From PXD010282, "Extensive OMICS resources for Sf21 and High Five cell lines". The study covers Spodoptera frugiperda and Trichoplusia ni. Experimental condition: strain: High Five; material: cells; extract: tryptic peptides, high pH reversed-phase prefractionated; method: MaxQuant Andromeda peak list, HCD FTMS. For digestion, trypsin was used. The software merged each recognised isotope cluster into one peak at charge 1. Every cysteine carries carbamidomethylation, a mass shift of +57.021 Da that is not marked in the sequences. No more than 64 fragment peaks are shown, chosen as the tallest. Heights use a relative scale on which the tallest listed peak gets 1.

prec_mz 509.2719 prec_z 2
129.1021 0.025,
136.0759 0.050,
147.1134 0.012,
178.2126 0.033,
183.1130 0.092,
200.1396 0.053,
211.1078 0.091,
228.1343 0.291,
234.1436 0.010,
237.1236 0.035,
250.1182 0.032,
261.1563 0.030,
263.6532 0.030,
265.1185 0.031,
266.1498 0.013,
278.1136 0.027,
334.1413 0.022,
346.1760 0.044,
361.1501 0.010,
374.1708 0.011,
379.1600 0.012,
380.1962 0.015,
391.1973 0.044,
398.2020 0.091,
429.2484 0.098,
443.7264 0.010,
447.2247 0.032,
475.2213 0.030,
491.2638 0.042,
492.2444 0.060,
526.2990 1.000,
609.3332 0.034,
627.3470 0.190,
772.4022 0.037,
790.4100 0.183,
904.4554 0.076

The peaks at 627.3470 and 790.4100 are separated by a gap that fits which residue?
The observed gap, 163.0630, agrees with the residue mass of tyrosine (Y), 163.0633.

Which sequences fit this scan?
LNYTPPANK
Probability correct: 99%

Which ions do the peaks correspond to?
- y1 +K, 147.1134
- y2 +N, 261.1563
- y4 +PA, 429.2484
- y5 +P, 526.2990
- y5^2, 263.6532
- y6 +T, 627.3470
- y7 +Y, 790.4100
- y8 +N, 904.4554
- b2 +LN, 228.1343
- b3 +Y, 391.1973
- b4 +T, 492.2444
- y1-H2O, 129.1021
- y6-H2O, 609.3332
- y7-H2O, 772.4022
- y8-H2O^2, 443.7264
- b2-NH3, 211.1078
- b3-NH3, 374.1708
- b4-NH3, 475.2213
- a2, 200.1396
- internal-YT-CO, 237.1236
- internal-NY-CO, 250.1182
- internal-YT, 265.1185
- internal-PPA, 266.1498
- internal-NY, 278.1136
- internal-NYT-H2O, 361.1501
- internal-NYT, 379.1600
- internal-PPAN, 380.1962
- imm(Y), 136.0759

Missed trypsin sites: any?
None were missed.